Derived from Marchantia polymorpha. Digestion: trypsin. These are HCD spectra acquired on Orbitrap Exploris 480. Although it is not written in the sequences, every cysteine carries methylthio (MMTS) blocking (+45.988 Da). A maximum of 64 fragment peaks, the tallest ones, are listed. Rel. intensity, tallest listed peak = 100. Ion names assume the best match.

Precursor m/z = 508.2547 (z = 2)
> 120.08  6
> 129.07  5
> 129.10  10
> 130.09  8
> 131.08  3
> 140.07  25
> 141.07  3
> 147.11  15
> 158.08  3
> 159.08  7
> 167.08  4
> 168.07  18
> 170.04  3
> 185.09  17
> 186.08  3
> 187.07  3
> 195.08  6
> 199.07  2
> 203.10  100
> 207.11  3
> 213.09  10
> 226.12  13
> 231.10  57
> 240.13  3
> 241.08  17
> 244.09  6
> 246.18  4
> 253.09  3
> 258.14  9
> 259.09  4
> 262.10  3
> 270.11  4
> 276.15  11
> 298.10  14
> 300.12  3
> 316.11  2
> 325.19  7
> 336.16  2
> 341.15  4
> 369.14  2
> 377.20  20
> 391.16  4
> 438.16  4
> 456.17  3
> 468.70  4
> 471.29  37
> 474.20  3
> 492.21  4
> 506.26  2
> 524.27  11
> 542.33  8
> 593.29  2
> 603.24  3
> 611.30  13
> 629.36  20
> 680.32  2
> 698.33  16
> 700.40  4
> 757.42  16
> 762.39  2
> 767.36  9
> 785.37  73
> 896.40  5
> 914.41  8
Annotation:
y1 +K 147.11
y2 +V 246.18
y4 +PQ 471.29
y5 +A 542.33
y6 +S 629.36
y7 +A 700.40
y8 +G 757.42
b2 +EE 259.09
b3 +G 316.11
y1-H2O 129.10
y1-NH3 130.09
b2-H2O 241.08
b3-H2O 298.10
b4-H2O 369.14
b5-H2O 456.17
a2 231.10
int PQV 325.19
Possible sequences:
- EEGASAPQVK - 0.99
Formula: C42H70N12O17
Calculated mass: 1014.4982 Da
Intensity explained: 33%
Cleavages seen: 7 of 9
Observed mass: 1014.495 Da
Likely co-fragmented peptide: TESSSFTEK, 2+, precursor 508.23. Ions: y2 276.15, y3 377.20, y4 524.27, y5 611.30, y6 698.33, y7 785.37, y8 914.41